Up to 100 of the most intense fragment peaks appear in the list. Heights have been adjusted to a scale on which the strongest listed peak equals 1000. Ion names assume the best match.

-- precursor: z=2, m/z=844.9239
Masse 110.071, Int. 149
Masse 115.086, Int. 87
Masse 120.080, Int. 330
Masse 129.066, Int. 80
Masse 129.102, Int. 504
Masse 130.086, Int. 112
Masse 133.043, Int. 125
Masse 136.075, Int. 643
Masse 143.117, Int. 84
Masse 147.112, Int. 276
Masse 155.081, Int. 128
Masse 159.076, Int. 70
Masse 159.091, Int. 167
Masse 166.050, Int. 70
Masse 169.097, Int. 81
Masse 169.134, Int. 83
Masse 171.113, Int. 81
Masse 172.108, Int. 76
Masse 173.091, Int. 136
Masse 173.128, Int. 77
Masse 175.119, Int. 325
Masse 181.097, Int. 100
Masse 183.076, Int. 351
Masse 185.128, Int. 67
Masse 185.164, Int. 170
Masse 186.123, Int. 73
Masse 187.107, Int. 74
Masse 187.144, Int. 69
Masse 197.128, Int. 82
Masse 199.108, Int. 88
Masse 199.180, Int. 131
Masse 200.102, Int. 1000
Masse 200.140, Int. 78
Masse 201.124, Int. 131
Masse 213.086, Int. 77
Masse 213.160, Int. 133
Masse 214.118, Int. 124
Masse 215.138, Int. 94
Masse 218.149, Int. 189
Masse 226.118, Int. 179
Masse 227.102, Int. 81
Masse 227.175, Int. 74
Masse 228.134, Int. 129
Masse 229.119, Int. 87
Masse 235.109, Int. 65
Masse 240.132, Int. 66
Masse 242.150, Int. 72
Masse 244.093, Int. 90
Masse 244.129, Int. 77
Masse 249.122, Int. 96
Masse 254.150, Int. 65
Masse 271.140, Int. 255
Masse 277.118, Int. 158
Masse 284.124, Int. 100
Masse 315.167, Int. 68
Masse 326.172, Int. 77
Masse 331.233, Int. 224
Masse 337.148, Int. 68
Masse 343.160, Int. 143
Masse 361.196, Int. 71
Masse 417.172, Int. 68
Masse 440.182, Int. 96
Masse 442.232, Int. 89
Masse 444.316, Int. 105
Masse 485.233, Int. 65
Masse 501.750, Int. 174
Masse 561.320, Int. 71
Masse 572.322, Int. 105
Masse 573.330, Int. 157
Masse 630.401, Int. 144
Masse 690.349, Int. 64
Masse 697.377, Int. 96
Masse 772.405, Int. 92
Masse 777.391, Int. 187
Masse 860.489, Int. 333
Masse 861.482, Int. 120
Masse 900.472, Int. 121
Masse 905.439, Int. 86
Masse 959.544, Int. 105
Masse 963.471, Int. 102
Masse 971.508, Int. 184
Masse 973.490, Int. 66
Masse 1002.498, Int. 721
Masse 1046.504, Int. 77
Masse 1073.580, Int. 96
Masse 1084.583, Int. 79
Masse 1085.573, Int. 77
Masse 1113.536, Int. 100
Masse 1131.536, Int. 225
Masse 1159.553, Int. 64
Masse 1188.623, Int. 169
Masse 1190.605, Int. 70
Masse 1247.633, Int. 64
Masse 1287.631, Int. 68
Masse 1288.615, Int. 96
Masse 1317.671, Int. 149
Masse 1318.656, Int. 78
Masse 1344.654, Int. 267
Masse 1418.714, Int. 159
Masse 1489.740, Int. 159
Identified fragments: b2 200.102; y1-H2O 129.102; b2-NH3 183.076; y7 860.489; y1 147.112; b3 271.140; y3 331.233; y2 218.149; y10 1188.623; imm. W 159.091; y13 1489.740; y12 1418.714; y11 1317.671; y5 630.401; y2-NH3 201.124; y1-NH3 130.086; y8 959.544; y4 444.316; y9 1073.580; y2-H2O 200.140; a2 172.108; int(NVT) 315.167
Suggested sequence: AQATEN[+0.9840]NVTEWILAK, probability 0.80; else AQATENN[+0.9840]VTEWILAK, probability 0.15
The site of the modification is ambiguous.

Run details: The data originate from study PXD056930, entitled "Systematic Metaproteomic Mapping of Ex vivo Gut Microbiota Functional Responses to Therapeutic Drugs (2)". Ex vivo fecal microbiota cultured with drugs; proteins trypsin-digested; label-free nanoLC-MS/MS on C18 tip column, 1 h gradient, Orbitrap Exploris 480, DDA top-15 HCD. Conditions of this sample: organism: human gut metagenome; material: feces (ex vivo cultured gut microbiota). Peptides were produced with trypsin as the protease. Acquired on Orbitrap Exploris 480 with HCD.